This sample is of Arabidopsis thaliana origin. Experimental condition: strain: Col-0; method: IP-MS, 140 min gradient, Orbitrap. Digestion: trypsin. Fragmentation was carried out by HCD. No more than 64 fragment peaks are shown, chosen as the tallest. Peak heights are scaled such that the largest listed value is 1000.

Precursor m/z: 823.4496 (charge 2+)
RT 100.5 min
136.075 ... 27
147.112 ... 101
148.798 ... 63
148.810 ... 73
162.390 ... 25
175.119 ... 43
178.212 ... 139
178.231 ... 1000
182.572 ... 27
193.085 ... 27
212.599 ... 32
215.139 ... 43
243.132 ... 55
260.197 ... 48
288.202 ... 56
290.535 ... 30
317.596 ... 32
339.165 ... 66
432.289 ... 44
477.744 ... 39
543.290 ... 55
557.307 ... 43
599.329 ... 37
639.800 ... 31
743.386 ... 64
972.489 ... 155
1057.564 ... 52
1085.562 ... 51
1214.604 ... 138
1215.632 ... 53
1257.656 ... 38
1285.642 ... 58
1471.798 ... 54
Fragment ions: 147.112 (y1) | 260.197 (y2) | 432.289 (y4) | 557.307 (b5) | 743.386 (b6) | 972.489 (b8) | 1085.562 (b9) | 543.290 (b9 2+) | 1214.604 (b10) | 1285.642 (b11) | 1471.798 (y13-H2O) | 477.744 (b8-H2O 2+) | 1257.656 (a11)
Proposed peptide: RAETVWTQIEATLK [confident, 99%]
PTMs: none
Chemical formula: C73H120N20O23
Intensity explained: 32%
Cleavages seen: 8 of 13
Residues the ladder does not order: R1-V5, T7-Q8